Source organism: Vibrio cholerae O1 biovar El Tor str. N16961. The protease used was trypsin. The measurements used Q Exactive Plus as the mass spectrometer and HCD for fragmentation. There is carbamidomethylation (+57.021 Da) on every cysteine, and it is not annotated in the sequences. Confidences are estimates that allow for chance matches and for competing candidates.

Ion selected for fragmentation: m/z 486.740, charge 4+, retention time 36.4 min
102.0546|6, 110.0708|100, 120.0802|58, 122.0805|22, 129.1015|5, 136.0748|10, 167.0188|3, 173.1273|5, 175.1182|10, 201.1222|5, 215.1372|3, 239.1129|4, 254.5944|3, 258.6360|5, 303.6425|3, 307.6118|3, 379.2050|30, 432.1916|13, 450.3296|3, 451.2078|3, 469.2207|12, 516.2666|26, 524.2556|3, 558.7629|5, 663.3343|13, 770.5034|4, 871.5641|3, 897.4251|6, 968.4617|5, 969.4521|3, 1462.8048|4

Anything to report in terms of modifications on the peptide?
Negative.

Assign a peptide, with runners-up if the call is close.
  HTMVHEQIASFFHGFR (near certain)

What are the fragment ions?
  110.0708 immonium H
  120.0802 immonium F
  379.2050 y3
  516.2666 y4
  663.3343 y5
  432.1916 b7²⁺
  469.2207 b4
  175.1182 y1
  102.0546 immonium E
  897.4251 y7
  968.4617 y8
  558.7629 b10-H2O²⁺
  258.6360 y4²⁺
  239.1129 b2
  524.2556 b9²⁺
  451.2078 b4-H2O
  303.6425 b5²⁺

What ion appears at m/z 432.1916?
The ion b7²⁺ accounts for m/z 432.1916: the first 7 residues (HTMVHEQ), charge 2+.